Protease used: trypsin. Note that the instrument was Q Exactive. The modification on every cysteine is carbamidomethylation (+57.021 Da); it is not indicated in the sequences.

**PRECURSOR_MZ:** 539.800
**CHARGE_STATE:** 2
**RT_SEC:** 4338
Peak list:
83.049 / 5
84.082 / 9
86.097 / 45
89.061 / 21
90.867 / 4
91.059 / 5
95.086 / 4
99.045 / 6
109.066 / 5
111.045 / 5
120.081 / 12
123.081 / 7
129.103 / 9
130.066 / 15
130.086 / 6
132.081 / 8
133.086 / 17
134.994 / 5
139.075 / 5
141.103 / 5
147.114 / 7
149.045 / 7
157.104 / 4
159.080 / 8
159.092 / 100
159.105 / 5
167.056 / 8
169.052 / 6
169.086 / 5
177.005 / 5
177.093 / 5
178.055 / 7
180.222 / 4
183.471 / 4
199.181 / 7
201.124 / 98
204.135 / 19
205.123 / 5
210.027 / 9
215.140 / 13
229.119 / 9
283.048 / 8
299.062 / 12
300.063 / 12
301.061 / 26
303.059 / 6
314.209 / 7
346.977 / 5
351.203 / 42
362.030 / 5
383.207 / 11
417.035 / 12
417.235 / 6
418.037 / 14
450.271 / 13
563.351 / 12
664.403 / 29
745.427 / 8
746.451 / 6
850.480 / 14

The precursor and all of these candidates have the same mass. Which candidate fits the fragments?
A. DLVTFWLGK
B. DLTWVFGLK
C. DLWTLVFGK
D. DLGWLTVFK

C fits best. Compare the matched b and y ions: 4 for A, 4 for B, 8 for C and 3 for D.

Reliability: 99%
Marked peaks: 147.114 = y1, 204.135 = y2, 351.203 = y3, 450.271 = y4, 563.351 = y5, 664.403 = y6, 850.480 = y7, 229.119 = b2, 129.103 = y1-H2O, 130.086 = y1-NH3, 417.235 = y7-NH3^2+, 201.124 = a2, 215.140 = TL internal, 314.209 = TLV internal, 84.082 = imm(K-NH3), 86.097 = imm(L/I), 120.081 = imm(F), 159.092 = imm(W)